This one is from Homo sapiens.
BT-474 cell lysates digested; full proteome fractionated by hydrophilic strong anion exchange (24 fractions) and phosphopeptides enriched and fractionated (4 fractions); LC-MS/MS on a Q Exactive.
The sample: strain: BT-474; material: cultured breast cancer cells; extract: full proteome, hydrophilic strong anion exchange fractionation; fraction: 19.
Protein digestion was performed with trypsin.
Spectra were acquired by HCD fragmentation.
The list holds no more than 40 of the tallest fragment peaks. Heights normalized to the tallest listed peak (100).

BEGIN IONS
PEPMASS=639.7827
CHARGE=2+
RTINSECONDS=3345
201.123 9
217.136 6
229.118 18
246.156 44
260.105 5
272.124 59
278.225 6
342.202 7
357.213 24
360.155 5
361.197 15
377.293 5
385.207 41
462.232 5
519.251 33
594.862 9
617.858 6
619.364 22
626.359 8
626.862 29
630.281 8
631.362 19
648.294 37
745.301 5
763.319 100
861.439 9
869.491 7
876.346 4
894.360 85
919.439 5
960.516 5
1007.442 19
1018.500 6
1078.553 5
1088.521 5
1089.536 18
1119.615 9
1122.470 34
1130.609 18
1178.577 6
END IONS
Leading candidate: [+43.0058]-LDLMDEGTDAR (0.99)
Modifications: carbamylation on the N-terminus
Chemical formula: C50H83N15O22S
Precursor error: -3.9 ppm
Bond coverage: 8 of 10
Precursor neutral mass: 1277.551 Da
Order not fixed by the main ion series: T8-D9, A10-R11
Interpreted peaks:
201.123,internal DL-CO
229.118,internal DL
246.156,y(2)
272.124,b(2)
357.213,a(3)
360.155,internal DLM
385.207,b(3)
462.232,y(4)
519.251,y(5)
630.281,y(6)-H2O
648.294,y(6)
763.319,y(7)
876.346,y(8)-H2O
894.360,y(8)
1007.442,y(9)
1122.470,y(10)